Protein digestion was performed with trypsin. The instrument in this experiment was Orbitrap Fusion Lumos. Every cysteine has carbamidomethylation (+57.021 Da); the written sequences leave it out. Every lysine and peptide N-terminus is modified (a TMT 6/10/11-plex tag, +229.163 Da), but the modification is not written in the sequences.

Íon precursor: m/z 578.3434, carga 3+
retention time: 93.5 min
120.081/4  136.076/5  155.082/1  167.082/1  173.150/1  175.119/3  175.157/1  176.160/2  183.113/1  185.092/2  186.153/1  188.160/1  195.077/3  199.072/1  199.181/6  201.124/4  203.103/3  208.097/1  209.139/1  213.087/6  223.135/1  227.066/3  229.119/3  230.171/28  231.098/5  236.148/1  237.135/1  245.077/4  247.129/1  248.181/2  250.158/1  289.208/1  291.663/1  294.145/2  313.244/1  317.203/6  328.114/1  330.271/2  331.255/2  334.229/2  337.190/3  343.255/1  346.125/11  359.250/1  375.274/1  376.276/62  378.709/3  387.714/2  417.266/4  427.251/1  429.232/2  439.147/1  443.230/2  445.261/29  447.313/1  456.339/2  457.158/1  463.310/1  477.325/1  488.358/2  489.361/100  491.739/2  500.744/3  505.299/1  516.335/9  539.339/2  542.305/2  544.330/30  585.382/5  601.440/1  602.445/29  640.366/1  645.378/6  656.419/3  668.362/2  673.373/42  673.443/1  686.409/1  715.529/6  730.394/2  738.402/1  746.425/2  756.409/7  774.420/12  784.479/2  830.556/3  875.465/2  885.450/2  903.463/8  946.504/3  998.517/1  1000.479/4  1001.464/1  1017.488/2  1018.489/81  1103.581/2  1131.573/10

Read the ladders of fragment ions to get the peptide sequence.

The uncharged mass of the precursor at m/z 578.3434 (3+) is 1732.008 Da.

y series from the C-terminal end, starting value H2O + H+ (19.018):
y1 376.276: +357.258 = K(+229.16)
y2 489.361: +113.085 = L/I
y3 602.445: +113.084 = L/I
y4 715.529: +113.084 = L/I
y5 830.556: +115.027 = D
Remainder from the last y ion to MH+: 902.46 = a gap that this step does not resolve

Starting from a proton (1.007), the b series reads from the N-terminus:
b1 317.203: +316.196 = S with the terminal +229.16
b2 445.261: +128.058 = Q
b3 544.330: +99.069 = V
b4 673.373: +129.043 = E
b5 774.420: +101.047 = T
b6 903.463: +129.043 = E
b7 1018.489: +115.026 = D
b8 1131.573: +113.084 = L/I
MH+ minus water minus the last b ion: 583.43 = a gap that this step does not resolve

So the match is SQVETEDLILK, and its mass works out to 1732.002 Da. The mass differences alone cannot distinguish L from I.

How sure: secure, 99%
Peak labels: 376.276 is y1, 489.361 is y2, 602.445 is y3, 715.529 is y4, 830.556 is y5, 317.203 is b1, 445.261 is b2, 544.330 is b3, 673.373 is b4, 774.420 is b5, 903.463 is b6, 1018.489 is b7, 1131.573 is b8, 359.250 is y1-17, 427.251 is b2-18, 756.409 is b5-18, 885.450 is b6-18, 1000.479 is b7-18, 1001.464 is b7-17, 289.208 is a1, 417.266 is a2, 516.335 is a3, 645.378 is a4, 746.425 is a5, 875.465 is a6, 1103.581 is a8, 201.124 is VE-28 internal, 203.103 is ET-28 internal, 213.087 is ET-18 internal, 227.066 is ED-18 internal, 229.119 is VE internal, 231.098 is ET internal, 245.077 is ED internal, 328.114 is TED-18 internal, 346.125 is TED internal, 230.171 is cleaved tag